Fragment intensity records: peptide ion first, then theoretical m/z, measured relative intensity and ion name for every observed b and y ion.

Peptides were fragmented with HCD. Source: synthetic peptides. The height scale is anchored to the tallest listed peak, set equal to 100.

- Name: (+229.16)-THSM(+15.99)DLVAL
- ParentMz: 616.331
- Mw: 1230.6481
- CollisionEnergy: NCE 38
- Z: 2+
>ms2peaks
mz:132.1019 ab:2 <y1>
mz:203.1390 ab:3 <y2>
mz:331.2179 ab:1 <b1>
mz:351.6758 ab:6 <b4 2+>
mz:409.1892 ab:100 <b5 2+>
mz:465.7313 ab:15 <b6 2+>
mz:468.2768 ab:5 <b2>
mz:515.2654 ab:1 <b7 2+>
mz:555.3088 ab:2 <b3>
mz:817.3712 ab:5 <b5>
mz:930.4553 ab:2 <b6>
$$$$

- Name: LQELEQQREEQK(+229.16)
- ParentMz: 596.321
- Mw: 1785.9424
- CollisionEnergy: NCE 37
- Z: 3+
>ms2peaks
mz:242.1499 ab:29 <b2>
mz:371.1925 ab:11 <b3>
mz:376.2757 ab:19 <y1>
mz:459.7639 ab:6 <y5 2+>
mz:504.3343 ab:13 <y2>
mz:523.7932 ab:11 <y6 2+>
mz:587.8225 ab:36 <y7 2+>
mz:633.3769 ab:11 <y3>
mz:652.3438 ab:47 <y8 2+>
mz:708.8859 ab:60 <y9 2+>
mz:762.4195 ab:11 <y4>
mz:773.4072 ab:100 <y10 2+>
mz:837.4365 ab:12 <y11 2+>
$$$$

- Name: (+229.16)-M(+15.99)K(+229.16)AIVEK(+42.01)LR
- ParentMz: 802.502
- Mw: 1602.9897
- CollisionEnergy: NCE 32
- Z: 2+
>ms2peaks
mz:175.1190 ab:100 <y1>
mz:288.2030 ab:7 <y2>
mz:377.2056 ab:7 <b1>
mz:458.3085 ab:66 <y3>
mz:459.7960 ab:5 <b4 2+>
mz:509.3302 ab:5 <b5 2+>
mz:573.8515 ab:5 <b6 2+>
mz:587.3511 ab:9 <y4>
mz:614.4030 ab:23 <y8 2+>
mz:658.9042 ab:8 <b7 2+>
mz:686.4196 ab:25 <y5>
mz:715.4463 ab:10 <b8 2+>
mz:734.4635 ab:8 <b2>
mz:799.5036 ab:17 <y6>
mz:870.5407 ab:31 <y7>
mz:918.5847 ab:7 <b4>
mz:1017.6531 ab:5 <b5>
mz:1227.7986 ab:13 <y8>
$$$$

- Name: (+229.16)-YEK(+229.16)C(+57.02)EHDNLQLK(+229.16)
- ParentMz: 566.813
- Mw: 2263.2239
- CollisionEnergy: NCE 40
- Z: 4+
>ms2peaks
mz:376.2757 ab:88 <y1>
mz:393.2336 ab:5 <b1>
mz:435.8936 ab:29 <b6 3+>
mz:440.2707 ab:25 <b3 2+>
mz:474.2359 ab:76 <b7 3+>
mz:489.3598 ab:72 <y2>
mz:512.2502 ab:39 <b8 3+>
mz:520.2859 ab:27 <b4 2+>
mz:522.2761 ab:7 <b2>
mz:549.9449 ab:13 <b9 3+>
mz:584.8073 ab:100 <b5 2+>
mz:617.4184 ab:33 <y3>
mz:653.3367 ab:13 <b6 2+>
mz:710.8502 ab:27 <b7 2+>
mz:730.5024 ab:8 <y4>
mz:767.8716 ab:26 <b8 2+>
mz:824.4137 ab:4 <b9 2+>
mz:844.5453 ab:3 <y5>
mz:959.5723 ab:2 <y6>
$$$$

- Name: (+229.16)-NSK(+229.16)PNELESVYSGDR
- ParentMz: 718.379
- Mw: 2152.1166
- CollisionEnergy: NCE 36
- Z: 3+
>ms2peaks
mz:175.1190 ab:100 <y1>
mz:290.1459 ab:3 <y2>
mz:344.2131 ab:21 <b1>
mz:347.1674 ab:7 <y3>
mz:394.7552 ab:53 <b3 2+>
mz:431.2452 ab:13 <b2>
mz:434.1994 ab:11 <y4>
mz:443.2816 ab:3 <b4 2+>
mz:500.3030 ab:24 <b5 2+>
mz:564.8243 ab:81 <b6 2+>
mz:597.2627 ab:24 <y5>
mz:621.3663 ab:36 <b7 2+>
mz:685.8876 ab:73 <b8 2+>
mz:696.3311 ab:11 <y6>
mz:729.4036 ab:68 <b9 2+>
mz:778.9379 ab:31 <b10 2+>
mz:783.3632 ab:47 <y7>
mz:788.5031 ab:10 <b3>
mz:860.4695 ab:15 <b11 2+>
mz:861.9467 ab:10 <y13 2+>
mz:903.9855 ab:4 <b12 2+>
mz:905.4626 ab:21 <y14 2+>
mz:912.4058 ab:37 <y8>
mz:990.0098 ab:57 <b14 2+>
mz:1025.4899 ab:31 <y9>
mz:1154.5323 ab:10 <y10>
mz:1268.5753 ab:8 <y11>
mz:1365.6281 ab:62 <y12>
$$$$

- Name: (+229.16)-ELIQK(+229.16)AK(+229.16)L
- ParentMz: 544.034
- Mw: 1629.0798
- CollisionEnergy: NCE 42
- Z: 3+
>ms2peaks
mz:359.2128 ab:100 <b1>
mz:459.3311 ab:9 <y4 2+>
mz:472.2969 ab:60 <b2>
mz:489.3598 ab:25 <y2>
mz:523.3604 ab:20 <y5 2+>
mz:535.8524 ab:18 <b5 2+>
mz:560.3969 ab:36 <y3>
mz:571.3709 ab:11 <b6 2+>
mz:579.9023 ab:23 <y6 2+>
mz:585.3809 ab:33 <b3>
mz:636.4444 ab:25 <y7 2+>
mz:713.4395 ab:19 <b4>
mz:917.6548 ab:4 <y4>
mz:1045.7134 ab:5 <y5>
mz:1141.7345 ab:1 <b6>
mz:1158.7975 ab:3 <y6>
$$$$

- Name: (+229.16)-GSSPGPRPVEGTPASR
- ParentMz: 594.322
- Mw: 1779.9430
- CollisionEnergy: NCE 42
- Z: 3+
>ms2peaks
mz:175.1190 ab:71 <y1>
mz:215.6241 ab:3 <y4 2+>
mz:262.1510 ab:8 <y2>
mz:287.1917 ab:9 <b1>
mz:333.1881 ab:3 <y3>
mz:374.2237 ab:19 <b2>
mz:430.2408 ab:31 <y4>
mz:434.7455 ab:44 <b7 2+>
mz:457.2405 ab:6 <y9 2+>
mz:461.2557 ab:80 <b3>
mz:483.2719 ab:2 <b8 2+>
mz:531.2885 ab:5 <y5>
mz:532.8062 ab:12 <b9 2+>
mz:535.2911 ab:1 <y10 2+>
mz:558.3085 ab:3 <b4>
mz:583.8174 ab:12 <y11 2+>
mz:588.3100 ab:76 <y6>
mz:597.3275 ab:29 <b10 2+>
mz:612.3282 ab:6 <y12 2+>
mz:615.3300 ab:84 <b5>
mz:625.8382 ab:35 <b11 2+>
mz:660.8546 ab:19 <y13 2+>
mz:676.3620 ab:57 <b12 2+>
mz:704.3706 ab:6 <y14 2+>
mz:712.3827 ab:4 <b6>
mz:717.3526 ab:42 <y7>
mz:724.8884 ab:7 <b13 2+>
mz:747.8866 ab:5 <y15 2+>
mz:760.4069 ab:19 <b14 2+>
mz:803.9230 ab:21 <b15 2+>
mz:816.4210 ab:18 <y8>
mz:868.4838 ab:1 <b7>
mz:913.4738 ab:100 <y9>
mz:1351.7168 ab:2 <b12>
$$$$